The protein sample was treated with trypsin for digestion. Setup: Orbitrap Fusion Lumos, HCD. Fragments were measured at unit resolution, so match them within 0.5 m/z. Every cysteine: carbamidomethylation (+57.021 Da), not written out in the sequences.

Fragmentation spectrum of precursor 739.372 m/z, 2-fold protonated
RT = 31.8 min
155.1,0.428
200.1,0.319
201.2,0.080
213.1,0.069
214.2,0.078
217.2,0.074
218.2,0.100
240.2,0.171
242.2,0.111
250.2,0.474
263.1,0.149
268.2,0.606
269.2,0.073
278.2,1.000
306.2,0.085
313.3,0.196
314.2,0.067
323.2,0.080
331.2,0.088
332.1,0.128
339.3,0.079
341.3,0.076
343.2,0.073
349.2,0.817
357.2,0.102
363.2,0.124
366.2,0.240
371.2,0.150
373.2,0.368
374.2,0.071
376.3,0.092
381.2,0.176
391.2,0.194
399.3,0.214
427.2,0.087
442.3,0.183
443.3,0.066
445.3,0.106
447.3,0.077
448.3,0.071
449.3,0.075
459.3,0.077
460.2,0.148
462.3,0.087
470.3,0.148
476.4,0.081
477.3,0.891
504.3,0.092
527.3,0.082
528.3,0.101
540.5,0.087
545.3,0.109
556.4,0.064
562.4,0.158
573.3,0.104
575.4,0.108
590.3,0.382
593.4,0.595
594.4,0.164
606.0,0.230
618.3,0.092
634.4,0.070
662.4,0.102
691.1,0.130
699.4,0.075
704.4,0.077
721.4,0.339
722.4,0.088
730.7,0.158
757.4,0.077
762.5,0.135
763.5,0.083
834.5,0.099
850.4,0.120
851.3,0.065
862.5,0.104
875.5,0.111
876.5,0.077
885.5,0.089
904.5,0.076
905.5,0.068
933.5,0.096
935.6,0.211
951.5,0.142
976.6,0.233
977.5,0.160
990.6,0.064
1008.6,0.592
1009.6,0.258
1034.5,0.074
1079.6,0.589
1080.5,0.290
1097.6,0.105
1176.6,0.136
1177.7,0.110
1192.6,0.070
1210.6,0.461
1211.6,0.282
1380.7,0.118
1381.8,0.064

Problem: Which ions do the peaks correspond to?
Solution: y2 +AK 218.2, y5 +PDY 593.4, y6 +K 721.4, y7 +E 850.4, y8 +T 951.5, y8++ 476.4, y9 +G 1008.6, y10 +A 1079.6, y11 +M 1210.6, y11++ 606.0, y12++ +I 662.4, y13 +G 1380.7, y13++ 691.1, b2 +PG 155.1, b3 +I 268.2, b4 +M 399.3, b5 +A 470.3, b6 +G 527.3, b8 +TE 757.4, b9 +K 885.5, b11 +PD 1097.6, y2-H2O 200.1, y3-H2O 363.2, y6-NH3 704.4, y9-H2O 990.6, y11-H2O 1192.6, b3-H2O 250.2, a3 240.2, a4 371.2, a5 442.3, y3 or b4-H2O 381.2, y10++ or b11-H2O++ 540.5, precursor-H2O++ 730.7, y5 isotope 594.4, y6 isotope 722.4, y7 isotope 851.3, y9 isotope 1009.6, y11 isotope 1211.6, y13 isotope 1381.8

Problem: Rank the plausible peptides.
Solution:
#1 PGIMAGTEKPDYAK | 0.99

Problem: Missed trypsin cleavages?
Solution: None.

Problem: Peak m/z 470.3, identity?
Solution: The m/z 470.3 peak is b5, meaning the first 5 residues (PGIMA), charge 1+.